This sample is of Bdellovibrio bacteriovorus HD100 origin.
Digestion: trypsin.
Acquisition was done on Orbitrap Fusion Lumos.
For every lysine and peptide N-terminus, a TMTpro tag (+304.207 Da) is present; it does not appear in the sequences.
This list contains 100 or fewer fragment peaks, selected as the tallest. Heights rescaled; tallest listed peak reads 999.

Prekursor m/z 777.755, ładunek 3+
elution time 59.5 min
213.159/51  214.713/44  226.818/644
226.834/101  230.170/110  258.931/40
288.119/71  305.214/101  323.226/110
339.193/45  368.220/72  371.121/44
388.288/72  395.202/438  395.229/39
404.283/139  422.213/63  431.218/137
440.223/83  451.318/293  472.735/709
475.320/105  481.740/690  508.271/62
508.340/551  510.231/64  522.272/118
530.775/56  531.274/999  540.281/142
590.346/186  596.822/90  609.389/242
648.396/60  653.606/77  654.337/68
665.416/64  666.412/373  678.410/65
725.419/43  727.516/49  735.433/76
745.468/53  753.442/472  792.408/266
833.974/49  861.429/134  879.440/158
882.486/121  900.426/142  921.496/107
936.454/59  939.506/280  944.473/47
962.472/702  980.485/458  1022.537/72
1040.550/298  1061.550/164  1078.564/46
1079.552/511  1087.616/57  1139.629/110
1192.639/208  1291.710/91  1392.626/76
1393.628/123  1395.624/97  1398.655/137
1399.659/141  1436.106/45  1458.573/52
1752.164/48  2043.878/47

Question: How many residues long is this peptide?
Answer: It has 18 residues.

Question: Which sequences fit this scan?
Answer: VADSDSTVLVTGESGTGK
Conf.: 0.99

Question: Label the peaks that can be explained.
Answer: internal VL at 213.159, internal TGE at 288.119, tag ion at 305.214, y5-H2O++ at 368.220, b1 at 404.283, y1 at 451.318, b2 at 475.320, y2 at 508.340, b3 at 590.346, y3 at 609.389, y4-H2O at 648.396, y4 at 666.412, y5-H2O at 735.433, y5 at 753.442, b5 at 792.408, b6-H2O at 861.429, b6 at 879.440, y6 at 882.486, y7-H2O at 921.496, y7 at 939.506, b7-H2O at 962.472, b7 at 980.485, y8-H2O at 1022.537, y8 at 1040.550, b8-H2O at 1061.550, b8 at 1079.552, y9 at 1139.629, b9 at 1192.639, b10 at 1291.710

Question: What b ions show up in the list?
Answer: b1, b2, b3, b5, b6, b7, b8, b9 and b10.

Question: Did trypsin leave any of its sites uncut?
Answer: No missed sites.